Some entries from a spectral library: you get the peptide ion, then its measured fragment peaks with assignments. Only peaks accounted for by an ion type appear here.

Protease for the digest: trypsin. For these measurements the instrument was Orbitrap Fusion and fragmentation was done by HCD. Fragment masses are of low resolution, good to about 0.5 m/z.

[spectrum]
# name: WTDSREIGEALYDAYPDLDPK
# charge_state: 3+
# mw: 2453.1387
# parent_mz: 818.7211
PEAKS
	129.13  27 <y1-18>
	136.05  80 <imm Y>
	159.01  50 <imm W>
	244.14  100 <y2>
	359.23  17 <y3>
	472.33  17 <y4>
	573.36  26 <b10(2+)>
	629.85  20 <b11(2+)>
	684.28  77 <y6>
	685.30  33 <y6 isotope>
	847.39  33 <y7>
	888.35  26 <b7>
	918.42  34 <y8>
	945.29  35 <b8>
	1033.42  42 <y9>
	1034.46  26 <y9 isotope>
	1074.45  38 <b9>
	1145.48  59 <b10>
	1146.48  28 <b10 isotope>
	1196.54  34 <y10>
	1258.50  36 <b11>
	1259.52  25 <b11 isotope>
Posterior probability: 0.99